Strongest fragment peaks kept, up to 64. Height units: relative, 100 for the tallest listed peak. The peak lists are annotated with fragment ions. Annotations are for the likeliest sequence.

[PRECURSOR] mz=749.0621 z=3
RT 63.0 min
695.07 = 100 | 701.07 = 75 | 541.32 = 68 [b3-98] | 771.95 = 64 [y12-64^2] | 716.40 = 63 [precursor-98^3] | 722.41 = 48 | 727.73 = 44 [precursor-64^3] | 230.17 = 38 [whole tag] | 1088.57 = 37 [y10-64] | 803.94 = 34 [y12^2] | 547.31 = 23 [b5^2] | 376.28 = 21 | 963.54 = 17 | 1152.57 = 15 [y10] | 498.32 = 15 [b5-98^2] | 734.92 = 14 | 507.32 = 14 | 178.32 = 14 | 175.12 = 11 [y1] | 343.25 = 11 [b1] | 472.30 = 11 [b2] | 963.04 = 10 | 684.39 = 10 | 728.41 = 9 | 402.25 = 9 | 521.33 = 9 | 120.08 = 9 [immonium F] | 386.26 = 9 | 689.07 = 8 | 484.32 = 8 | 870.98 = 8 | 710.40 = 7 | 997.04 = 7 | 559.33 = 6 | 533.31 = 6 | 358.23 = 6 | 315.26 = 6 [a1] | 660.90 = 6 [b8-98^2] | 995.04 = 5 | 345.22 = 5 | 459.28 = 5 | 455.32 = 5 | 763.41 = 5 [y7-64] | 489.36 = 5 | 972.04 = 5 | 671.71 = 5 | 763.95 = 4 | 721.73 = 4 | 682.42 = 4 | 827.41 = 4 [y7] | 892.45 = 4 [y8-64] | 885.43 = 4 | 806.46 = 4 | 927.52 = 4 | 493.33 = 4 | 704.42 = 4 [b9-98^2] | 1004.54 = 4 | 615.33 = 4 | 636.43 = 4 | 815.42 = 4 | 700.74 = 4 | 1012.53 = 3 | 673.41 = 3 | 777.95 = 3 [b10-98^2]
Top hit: [TMT6plex]-LES[Phospho]PK[TMT6plex]PVESFASM[Oxidation]LR (99%)
Modifications: a TMT 6/10/11-plex tag on the N-terminus, phosphorylation on S3, a TMT 6/10/11-plex tag on K5 and oxidation on M13
Elemental formula: C91[13C]8H164N21[15N]2O31PS
Calculated mass: 2244.1631 Da
Error: +0.6 ppm
Intensity explained: 49%
Bond coverage: 6 of 14
Species: Mus musculus
Residues the ladder does not order: P4-K5, P6-E8, S9-L14

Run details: The material is from Mus musculus. Enzyme used for proteolysis: trypsin. These spectra were measured on Orbitrap Fusion Lumos.